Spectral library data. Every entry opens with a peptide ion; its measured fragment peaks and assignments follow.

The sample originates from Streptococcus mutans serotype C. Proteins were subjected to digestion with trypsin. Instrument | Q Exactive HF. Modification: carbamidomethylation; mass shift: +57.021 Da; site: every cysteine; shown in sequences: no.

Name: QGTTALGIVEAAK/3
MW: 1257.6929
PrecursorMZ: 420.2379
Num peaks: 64
87.056 9
87.100 16
101.071 7 a(1)
102.055 15 imm. E
110.071 39
120.081 31
129.102 87 y(1)-H2O
130.086 43 y(1)-NH3
136.075 42
143.118 53
147.113 69 y(1)
171.113 20
175.119 27
185.092 6
185.165 76
201.123 27 y(2)-NH3
213.159 8
216.135 8
217.077 40
218.149 25 y(2)
223.107 25
229.117 32
234.144 31
242.173 14
253.166 9
270.189 7
288.202 43
289.186 44 y(3)
300.154 24 int. VEA
303.681 22
313.153 15
314.162 16
322.187 26
331.161 14 int. GTTA
335.136 16
353.144 18
370.173 7 b(4)-H2O
397.184 7
398.250 22
400.218 16 y(4)-H2O
401.741 43
418.227 43 y(4)
423.197 18
424.187 8
441.207 30 b(5)-H2O
459.221 16 b(5)
483.339 8
486.265 6
490.260 8
492.290 7
517.297 100 y(5)
523.776 28
569.335 7
573.313 16
611.308 18 b(7)-H2O
612.303 9 b(7)-NH3
627.320 22
630.379 8 y(6)
687.401 63 y(7)
700.323 15
740.400 14
785.420 6
813.409 6
912.471 8
Match confidence: 99%

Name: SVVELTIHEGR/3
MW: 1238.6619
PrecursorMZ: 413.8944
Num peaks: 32
86.097 37 imm. L/I
87.056 6
110.072 33 imm. H
113.974 4
114.092 7
129.102 36
130.087 4
143.118 18
159.113 100 a(2)
159.127 4
175.119 8 y(1)
186.123 4
187.108 20 b(2)
201.124 22 int. VE-CO
204.134 6
215.139 8 int. LT
217.240 17
217.266 6
229.118 31 int. VE
232.140 7 y(2)
246.157 4
249.624 5 y(4)++
343.208 26
361.183 7 y(3)
468.746 4 y(8)-H2O++
498.241 37 y(4)
553.731 6
611.325 17 y(5)
701.406 4
712.377 31 y(6)
825.458 21 y(7)
954.500 6 y(8)
Match confidence: 99%

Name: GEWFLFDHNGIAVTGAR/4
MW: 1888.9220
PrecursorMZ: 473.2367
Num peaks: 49
132.081 9
133.042 9
136.076 26
141.066 19
141.103 6
143.118 9 int. GI-CO
158.092 9 y(1)-NH3
159.059 6
159.076 29 a(2)
159.092 77 imm. W
170.060 8
171.113 8 int. GI
175.118 36 y(1)
177.102 6
183.149 6
187.070 7 b(2)
187.087 7
201.123 21 int. VT
202.616 6 y(4)++
204.135 7
232.140 24
233.165 7
234.126 8
244.165 6
274.085 17
289.133 8
303.177 43 y(3)
306.159 11
345.224 9
373.148 9 b(3)
404.224 100 y(4)
409.207 7
445.275 11
476.207 18
503.292 19 y(5)
511.190 7
522.295 6
558.358 20
574.329 20 y(6)
586.369 19
589.292 8
606.264 7
719.348 10
732.430 9
744.432 7 y(8)
787.510 6
858.473 7 y(9)
1017.460 9
1203.505 9 b(10)
Match confidence: 99%

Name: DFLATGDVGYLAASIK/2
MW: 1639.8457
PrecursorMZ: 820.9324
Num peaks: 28
120.081 40 imm. F
129.102 28 y(1)-H2O
130.087 6 y(1)-NH3
136.075 11 imm. Y
147.113 6 y(1)
159.092 10
173.093 6 int. AT
175.087 6
183.113 6
227.174 6
235.107 85 a(2)
260.197 7 y(2)
263.102 100 b(2)
303.651 20
376.187 52 b(3)
418.265 11 y(4)
447.221 9 b(4)
475.259 6
489.301 23 y(5)
602.388 19 y(6)
687.341 19
765.447 7 y(7)
921.536 10 y(9)
1036.563 9 y(10)
1093.576 32 y(11)
1194.627 29 y(12)
1247.666 8 y(13)-H2O
1265.665 33 y(13)
Match confidence: 99%